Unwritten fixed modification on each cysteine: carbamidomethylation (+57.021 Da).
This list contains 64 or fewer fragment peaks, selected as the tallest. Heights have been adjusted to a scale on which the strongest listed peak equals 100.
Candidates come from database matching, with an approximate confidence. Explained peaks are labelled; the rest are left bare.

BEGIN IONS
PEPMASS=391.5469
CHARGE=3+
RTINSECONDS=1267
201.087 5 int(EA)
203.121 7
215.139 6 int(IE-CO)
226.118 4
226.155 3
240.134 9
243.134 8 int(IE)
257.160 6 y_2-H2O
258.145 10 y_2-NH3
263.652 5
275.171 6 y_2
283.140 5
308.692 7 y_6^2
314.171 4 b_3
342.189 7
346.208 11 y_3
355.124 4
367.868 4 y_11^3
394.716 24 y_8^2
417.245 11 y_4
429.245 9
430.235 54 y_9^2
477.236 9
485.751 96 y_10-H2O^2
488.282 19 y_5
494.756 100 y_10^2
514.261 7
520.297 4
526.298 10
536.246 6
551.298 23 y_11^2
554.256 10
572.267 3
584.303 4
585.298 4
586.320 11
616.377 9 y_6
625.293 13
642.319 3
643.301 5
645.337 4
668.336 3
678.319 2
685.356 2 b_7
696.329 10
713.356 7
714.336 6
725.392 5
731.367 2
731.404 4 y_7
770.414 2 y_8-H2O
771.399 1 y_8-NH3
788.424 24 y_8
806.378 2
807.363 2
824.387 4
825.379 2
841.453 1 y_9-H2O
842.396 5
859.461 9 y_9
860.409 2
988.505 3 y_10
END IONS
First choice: AIEAGDKAAAQK
Assignment confidence: 99%
Other contenders: -
Molecular formula: C49H85N15O18; Monoisotopic mass: 1171.6197 Da; Mass error: -0.7 ppm; Explained intensity: 70%; Bonds covered: 10 of 11; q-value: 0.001; Measured neutral mass: 1171.619 Da; Order taken from the database: Q11-K12

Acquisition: Peptides were generated by digestion with trypsin. For these measurements the instrument was Orbitrap Exploris 480 and fragmentation was done by HCD.